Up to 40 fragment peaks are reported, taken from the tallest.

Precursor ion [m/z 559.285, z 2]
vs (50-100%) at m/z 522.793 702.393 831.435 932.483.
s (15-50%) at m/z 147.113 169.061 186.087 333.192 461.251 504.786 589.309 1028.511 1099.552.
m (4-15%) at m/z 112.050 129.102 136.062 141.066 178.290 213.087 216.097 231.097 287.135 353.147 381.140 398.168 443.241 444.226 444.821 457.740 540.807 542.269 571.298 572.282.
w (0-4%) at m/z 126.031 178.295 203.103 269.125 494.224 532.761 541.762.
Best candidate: ANTELQQWK (confidence 99%)
PTMs: none
Monoisotopic mass: 1116.5564 Da
Cleavages seen: 7 of 8
Order not fixed by the main ion series: A1-N2
Labelled peaks:
- y1, 147.113
- y2, 333.192
- y3, 461.251
- y4, 589.309
- y5, 702.393
- y6, 831.435
- y7, 932.483
- b2, 186.087
- b3, 287.135
- y1-H2O, 129.102
- y3-H2O, 443.241
- y3-NH3, 444.226
- y4-H2O, 571.298
- y4-NH3, 572.282
- y7-H2O++, 457.740
- y8-H2O, 1028.511
- b2-NH3, 169.061
- b3-H2O, 269.125
- b4-H2O, 398.168
- internal TE-CO, 203.103
- internal TE-H2O, 213.087
- internal NT, 216.097
- internal TE, 231.097

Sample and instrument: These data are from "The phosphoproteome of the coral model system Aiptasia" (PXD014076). This one is from Exaiptasia diaphana. Experimental condition: material: whole anemones; extract: TiO2 phosphopeptide enrichment after high pH fractionation. Proteolysis: trypsin. Fragments with a clear isotope pattern were recalculated as singly charged ions.